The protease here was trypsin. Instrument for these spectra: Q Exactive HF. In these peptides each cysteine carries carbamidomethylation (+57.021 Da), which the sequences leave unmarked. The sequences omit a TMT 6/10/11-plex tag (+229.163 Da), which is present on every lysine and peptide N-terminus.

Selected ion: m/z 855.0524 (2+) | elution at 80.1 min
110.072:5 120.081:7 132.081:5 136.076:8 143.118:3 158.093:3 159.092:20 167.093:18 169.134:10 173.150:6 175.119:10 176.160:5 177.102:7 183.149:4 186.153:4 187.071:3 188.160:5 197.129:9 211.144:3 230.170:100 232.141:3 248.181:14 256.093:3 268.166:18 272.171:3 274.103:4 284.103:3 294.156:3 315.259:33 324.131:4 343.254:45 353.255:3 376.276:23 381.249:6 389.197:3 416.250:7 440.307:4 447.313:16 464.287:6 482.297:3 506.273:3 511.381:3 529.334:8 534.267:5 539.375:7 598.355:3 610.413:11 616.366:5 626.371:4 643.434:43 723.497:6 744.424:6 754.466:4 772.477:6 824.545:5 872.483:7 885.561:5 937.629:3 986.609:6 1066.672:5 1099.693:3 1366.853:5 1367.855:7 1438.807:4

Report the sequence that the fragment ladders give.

In neutral form, the 2+ precursor at m/z 855.0524 has a mass of 1708.090 Da.

The y series is read from the C-terminus and starts from water plus a proton (19.018):
y1 376.276: +357.258 = K(+229.16)
y2 447.313: +71.037 = A
y4 643.434: +196.121 = a gap, perhaps P + V
y5 772.477: +129.043 = E
y6 885.561: +113.084 = L/I
y7 986.609: +101.048 = T
y8 1099.693: +113.084 = L/I
y? 1366.853: +267.160 = unidentified residues
Step from the final y ion to the whole peptide (MH+): 342.24 = L/I with the terminal +229.16

b ions in order from the N-terminus, measured from a proton (1.007):
b1 343.254: +342.247 = L/I with the terminal +229.16
b2 440.307: +97.053 = P
b3 539.375: +99.068 = V
b4 610.413: +71.038 = A
b5 723.497: +113.084 = L/I
b6 824.545: +101.048 = T
b7 937.629: +113.084 = L/I
b8 1066.672: +129.043 = E

That gives LPVALTLE[196.121 Da]AK; these steps do not settle the rest. Leu and Ile weigh the same, so both are written L.

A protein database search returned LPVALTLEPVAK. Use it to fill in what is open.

The gap of 196.121 is PV, calculated 196.121.
Calculated mass 1708.090 Da; observed 1708.090 Da.

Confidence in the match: 0.99
Ions assigned: y1 +K = 376.28, y2 +A = 447.31, y4 +PV = 643.43, y5 +E = 772.48, y6 +L = 885.56, y7 +T = 986.61, y8 +L = 1099.69, y11 +PVA = 1366.85, b1 +L = 343.25, b2 +P = 440.31, b3 +V = 539.38, b4 +A = 610.41, b5 +L = 723.50, b6 +T = 824.55, b7 +L = 937.63, b8 +E = 1066.67, y5-H2O = 754.47, a1 = 315.26, a3 = 511.38, int PVA = 268.17, int PVAL = 381.25, int PVALT = 482.30, tag ion = 230.17, y11 iso1 = 1367.86